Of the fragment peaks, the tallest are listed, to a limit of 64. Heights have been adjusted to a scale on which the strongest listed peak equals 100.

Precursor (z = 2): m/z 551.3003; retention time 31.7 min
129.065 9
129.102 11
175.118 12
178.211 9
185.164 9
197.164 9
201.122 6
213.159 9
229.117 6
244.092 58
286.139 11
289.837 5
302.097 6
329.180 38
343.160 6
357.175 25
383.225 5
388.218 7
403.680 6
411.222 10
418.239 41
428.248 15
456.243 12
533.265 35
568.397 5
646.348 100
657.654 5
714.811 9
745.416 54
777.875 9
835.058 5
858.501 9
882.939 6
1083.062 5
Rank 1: AGDLVIDGSVR - confident
Elemental formula: C46H80N14O17; Calculated monoisotopic mass: 1100.5826 Da; Share of listed intensity explained: 79%; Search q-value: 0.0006; Order not fixed by the main ion series: A1-G2, G8-V10
Fragment annotation:
129.065,b2
175.118,y1
185.164,int. LV-CO
201.122,int. DL-CO
213.159,int. LV
229.117,int. DL
244.092,b3
286.139,int. GDL
329.180,a4
357.175,b4
418.239,y4
428.248,a5
456.243,b5
533.265,y5
646.348,y6
745.416,y7
858.501,y8

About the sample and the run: Digestion of the proteins employed trypsin. Data were collected with HCD fragmentation on Orbitrap Fusion Lumos.